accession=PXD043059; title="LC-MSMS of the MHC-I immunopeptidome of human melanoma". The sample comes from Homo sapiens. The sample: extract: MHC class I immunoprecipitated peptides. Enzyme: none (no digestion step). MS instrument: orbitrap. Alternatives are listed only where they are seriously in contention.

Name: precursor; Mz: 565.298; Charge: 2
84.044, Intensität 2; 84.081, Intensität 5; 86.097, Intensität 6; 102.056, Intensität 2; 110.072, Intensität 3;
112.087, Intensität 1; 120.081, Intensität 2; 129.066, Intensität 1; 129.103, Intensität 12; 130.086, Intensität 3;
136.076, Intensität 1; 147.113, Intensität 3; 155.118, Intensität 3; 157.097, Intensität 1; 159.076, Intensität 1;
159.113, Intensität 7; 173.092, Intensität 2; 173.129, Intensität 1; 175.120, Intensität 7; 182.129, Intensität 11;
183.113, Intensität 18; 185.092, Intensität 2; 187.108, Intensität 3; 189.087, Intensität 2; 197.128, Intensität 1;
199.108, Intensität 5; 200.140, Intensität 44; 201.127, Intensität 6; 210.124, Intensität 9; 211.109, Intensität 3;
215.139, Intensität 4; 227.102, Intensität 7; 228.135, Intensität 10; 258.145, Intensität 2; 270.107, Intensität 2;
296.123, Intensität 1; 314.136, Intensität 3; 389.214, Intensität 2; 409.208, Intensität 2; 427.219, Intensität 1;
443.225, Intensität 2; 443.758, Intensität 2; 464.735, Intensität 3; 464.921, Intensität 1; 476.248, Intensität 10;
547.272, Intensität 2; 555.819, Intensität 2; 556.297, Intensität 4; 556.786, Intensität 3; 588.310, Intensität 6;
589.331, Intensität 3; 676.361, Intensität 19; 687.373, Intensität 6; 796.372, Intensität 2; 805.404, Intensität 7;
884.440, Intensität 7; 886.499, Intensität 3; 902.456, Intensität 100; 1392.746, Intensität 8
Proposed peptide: QVPESISNQK
Match probability: 99%
Mods: none | Chemical formula: C47H80N14O18 | Intensity explained: 71% | From protein: Beta-1-syntrophin (SNTB1, Q13884) | Protein positions: 101-110
Fragment assignments: 147.113: y1, 389.214: y3, 476.248: y4, 589.331: y5, 676.361: y6, 805.404: y7, 902.456: y8, 228.135: b2, 129.103: y1-18, 130.086: y1-17, 258.145: y2-17, 884.440: y8-18, 443.225: y8-17^2, 210.124: b2-18, 211.109: b2-17, 200.140: a2, 556.297: parent-18^2, 556.786: parent-17^2, 197.128: VP internal, 199.108: PE-28 internal, 227.102: PE internal, 296.123: PES-18 internal, 314.136: PES internal, 427.219: PESI internal, 84.044: E-18 immonium, 84.081: K-17 immonium, 86.097: L/I immonium, 102.056: E immonium